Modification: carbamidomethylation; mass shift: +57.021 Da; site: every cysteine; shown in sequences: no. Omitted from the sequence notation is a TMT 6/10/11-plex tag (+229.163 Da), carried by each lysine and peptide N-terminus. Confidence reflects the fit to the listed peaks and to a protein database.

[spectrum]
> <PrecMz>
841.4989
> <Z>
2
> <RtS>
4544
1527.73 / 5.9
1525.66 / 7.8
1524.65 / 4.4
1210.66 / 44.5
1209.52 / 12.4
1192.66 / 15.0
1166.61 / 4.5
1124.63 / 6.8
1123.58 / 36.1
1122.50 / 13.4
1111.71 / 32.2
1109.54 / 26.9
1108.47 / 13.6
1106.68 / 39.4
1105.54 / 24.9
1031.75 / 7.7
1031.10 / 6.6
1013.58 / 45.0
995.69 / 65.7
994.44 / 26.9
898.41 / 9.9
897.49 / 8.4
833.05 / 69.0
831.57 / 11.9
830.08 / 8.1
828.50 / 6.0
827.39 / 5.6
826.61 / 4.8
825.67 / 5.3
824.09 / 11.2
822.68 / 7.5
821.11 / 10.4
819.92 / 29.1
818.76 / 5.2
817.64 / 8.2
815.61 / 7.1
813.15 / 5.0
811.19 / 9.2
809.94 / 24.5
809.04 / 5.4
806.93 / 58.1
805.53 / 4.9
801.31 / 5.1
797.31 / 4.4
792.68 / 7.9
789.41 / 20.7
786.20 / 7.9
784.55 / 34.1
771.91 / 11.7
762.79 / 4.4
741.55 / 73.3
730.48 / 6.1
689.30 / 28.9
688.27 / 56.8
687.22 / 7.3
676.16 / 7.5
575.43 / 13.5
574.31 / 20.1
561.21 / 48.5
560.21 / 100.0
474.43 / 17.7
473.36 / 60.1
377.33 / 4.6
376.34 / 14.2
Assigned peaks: 376.34 [y1 +K], 473.36 [y2 +P], 574.31 [y3 +T], 687.22 [y4 +L], 897.49 [y6 +PL], 994.44 [y7 +P], 1122.50 [y8 +Q], 560.21 [b4], 688.27 [b5 +Q], 995.69 [b8 +PPL], 1108.47 [b9 +L], 1209.52 [b10 +T], 1105.54 [y8-NH3], 1192.66 [b10-NH3], 377.33 [y1 M+1], 474.43 [y2 M+1], 561.21 [b4 M+1], 689.30 [b5 M+1]
Peptide: SAGDQPPLLTPK, 99%
Modifications: only the fixed ones
Theoretical neutral mass: 1680.9816 Da
Error: +1.0 ppm
Explained intensity: 41%
Protein match: [F-actin]-monooxygenase MICAL3 (Mical3, Q8CJ19)
Species: Mus musculus
Residues the ladder does not order: S1-D4, P7-L8

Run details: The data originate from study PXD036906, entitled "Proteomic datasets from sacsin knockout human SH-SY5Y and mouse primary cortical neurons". The sample under study is from Mus musculus. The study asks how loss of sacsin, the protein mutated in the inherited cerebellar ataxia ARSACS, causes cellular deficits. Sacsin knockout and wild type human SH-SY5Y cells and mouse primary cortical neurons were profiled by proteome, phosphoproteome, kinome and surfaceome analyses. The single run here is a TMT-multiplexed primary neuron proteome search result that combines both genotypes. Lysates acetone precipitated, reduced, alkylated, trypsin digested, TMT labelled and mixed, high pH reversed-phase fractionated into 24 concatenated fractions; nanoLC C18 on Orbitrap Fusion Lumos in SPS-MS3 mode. The enzyme used for digestion was trypsin. Method used for fragmentation: CID. Expect fragment mass errors of up to 0.5 m/z.